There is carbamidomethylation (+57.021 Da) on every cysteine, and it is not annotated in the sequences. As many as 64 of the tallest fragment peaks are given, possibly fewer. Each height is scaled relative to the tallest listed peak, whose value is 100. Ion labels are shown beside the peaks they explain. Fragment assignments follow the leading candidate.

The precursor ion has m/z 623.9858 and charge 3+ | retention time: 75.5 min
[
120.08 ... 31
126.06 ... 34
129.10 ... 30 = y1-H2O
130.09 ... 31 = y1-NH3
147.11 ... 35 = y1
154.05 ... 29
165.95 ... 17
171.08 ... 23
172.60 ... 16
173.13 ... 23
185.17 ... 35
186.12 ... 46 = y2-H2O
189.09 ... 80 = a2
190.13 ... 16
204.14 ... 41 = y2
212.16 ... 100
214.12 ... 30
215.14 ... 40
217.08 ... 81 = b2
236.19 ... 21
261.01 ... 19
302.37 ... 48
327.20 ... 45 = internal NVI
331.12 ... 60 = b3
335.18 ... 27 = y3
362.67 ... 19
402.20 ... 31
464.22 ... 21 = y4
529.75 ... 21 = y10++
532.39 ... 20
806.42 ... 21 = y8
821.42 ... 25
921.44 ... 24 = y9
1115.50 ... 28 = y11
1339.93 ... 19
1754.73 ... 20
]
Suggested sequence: SENVIVLGHDGSVVEMGK [firm]
Mods: none; Chemical formula: C79H132N22O28S; Monoisotopic mass: 1868.9302 Da; Source protein: ATP-dependent permease MDL2, mitochondrial (MDL2, P33311); Organism: Saccharomyces cerevisiae; Order not shown by the fragments: S1-E2, V4-L7, G11-V14

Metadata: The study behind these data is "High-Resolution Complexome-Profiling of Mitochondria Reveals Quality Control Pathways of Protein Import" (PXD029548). Species: Saccharomyces cerevisiae. Conditions of this sample: material: isolated mitochondria; extract: digitonin-solubilised protein complexes, blue native gel slice; fraction: gel slice 113. Proteins were digested with trypsin. Acquisition instrument: Orbitrap Exploris 480.